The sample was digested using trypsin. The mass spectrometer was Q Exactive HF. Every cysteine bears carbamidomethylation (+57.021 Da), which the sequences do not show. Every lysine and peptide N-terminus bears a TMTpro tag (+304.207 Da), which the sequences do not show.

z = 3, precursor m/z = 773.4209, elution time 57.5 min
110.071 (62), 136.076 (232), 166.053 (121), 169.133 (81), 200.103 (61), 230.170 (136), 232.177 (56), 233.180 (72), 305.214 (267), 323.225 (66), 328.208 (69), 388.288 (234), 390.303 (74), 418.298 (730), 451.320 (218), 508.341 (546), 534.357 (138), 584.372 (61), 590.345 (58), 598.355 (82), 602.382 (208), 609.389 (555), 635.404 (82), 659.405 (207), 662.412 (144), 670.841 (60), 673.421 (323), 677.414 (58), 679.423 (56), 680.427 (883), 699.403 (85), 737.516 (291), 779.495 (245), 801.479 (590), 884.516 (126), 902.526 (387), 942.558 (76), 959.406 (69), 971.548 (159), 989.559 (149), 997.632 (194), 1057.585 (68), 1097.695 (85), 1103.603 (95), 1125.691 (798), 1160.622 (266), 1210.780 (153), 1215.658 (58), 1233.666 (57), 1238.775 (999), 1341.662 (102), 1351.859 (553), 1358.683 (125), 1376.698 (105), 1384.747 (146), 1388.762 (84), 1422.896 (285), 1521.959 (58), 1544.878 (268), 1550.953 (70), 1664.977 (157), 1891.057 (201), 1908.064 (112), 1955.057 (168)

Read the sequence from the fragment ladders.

Precursor m/z = 773.4209, charge = 3+, neutral mass = 2317.241 Da.

y series, read from the C-terminus, beginning at water plus a proton (19.018):
y1 451.320: +432.302 = K(+304.21)
y2 508.341: +57.021 = G
y3 609.389: +101.048 = T
y4 680.427: +71.038 = A
y5 779.495: +99.068 = V
y6 942.558: +163.063 = Y
y7 1057.585: +115.027 = D
y9 1215.658: +158.073 = possibly A + S, or G + T
Intact peptide (MH+) less the final y ion: 1102.59 = an unread stretch

b-ion series, N-terminus onward, starting at 1.007 (a proton):
b1 418.298: +417.291 = L/I with the terminal +304.21
b3 602.382: +184.084 = possibly P + S
b4 673.421: +71.039 = A
b5 801.479: +128.058 = Q
b6 902.526: +101.047 = T
b7 989.559: +87.033 = S
b8 1103.603: +114.044 = N
b9 1160.622: +57.019 = G
b11 1376.698: +216.076 = possibly D + T, or E + S

The complement of y 1057.585 lies 101.05 from b 1160.622: T

Putting the steps together: L{184.084}AQTSNGTDYVATGK. This is not a full sequence. Mass does not tell L from I, so L stands for either.

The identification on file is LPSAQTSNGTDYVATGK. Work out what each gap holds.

The gap of 184.084 is PS, calculated 184.085.
The whole peptide comes to 2317.241 Da, against 2317.241 measured.

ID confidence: 99%
Peak annotations:
451.320: y1
508.341: y2
609.389: y3
680.427: y4
779.495: y5
942.558: y6
1057.585: y7
1215.658: y9
418.298: b1
602.382: b3
673.421: b4
801.479: b5
902.526: b6
989.559: b7
1103.603: b8
1160.622: b9
1376.698: b11
662.412: y4-H2O
584.372: b3-H2O
884.516: b6-H2O
971.548: b7-H2O
1358.683: b11-H2O
390.303: a1
200.103: internal AQ
136.076: immonium Y
305.214: tag ion